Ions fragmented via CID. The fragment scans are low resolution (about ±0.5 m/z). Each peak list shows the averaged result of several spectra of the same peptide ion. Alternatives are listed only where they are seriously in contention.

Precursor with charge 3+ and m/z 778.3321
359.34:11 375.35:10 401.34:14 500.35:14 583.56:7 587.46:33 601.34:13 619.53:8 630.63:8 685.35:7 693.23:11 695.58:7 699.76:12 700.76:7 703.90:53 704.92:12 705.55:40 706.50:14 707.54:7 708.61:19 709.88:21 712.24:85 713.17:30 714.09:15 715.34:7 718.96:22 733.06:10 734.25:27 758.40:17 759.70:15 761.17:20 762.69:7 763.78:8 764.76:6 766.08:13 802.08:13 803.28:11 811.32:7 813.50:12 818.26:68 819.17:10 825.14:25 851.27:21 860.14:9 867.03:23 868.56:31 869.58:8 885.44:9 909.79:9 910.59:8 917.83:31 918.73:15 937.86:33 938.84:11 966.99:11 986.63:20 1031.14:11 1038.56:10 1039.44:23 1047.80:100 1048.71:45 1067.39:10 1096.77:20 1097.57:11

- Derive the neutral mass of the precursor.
  It is 2331.974 Da, since (m/z − 1.00728) × 3 gives that value.

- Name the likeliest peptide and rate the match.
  {"(me2)-LGSDVTPDNAS(ph)EEEGHPDAEK(me2)": "almost certain"}

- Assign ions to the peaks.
  375.35 y3+
401.34 b4+
500.35 b5+
587.46 y5+
601.34 b6+
703.90 y12++
712.24 b13++
761.17 y13++
813.50 b8+
818.26 y14++
825.14 b16-H3PO4++
867.03 y15++
868.56 y16-H3PO4++
917.83 y16++ or y17-H3PO4++
966.99 y17++
1031.14 b20-H3PO4++
1039.44 y9+
1096.77 y20++

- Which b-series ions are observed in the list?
  b4, b5, b6, b8 and b13.

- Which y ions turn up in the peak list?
  y3, y5, y9, y12, y13, y14, y15, y17 and y20.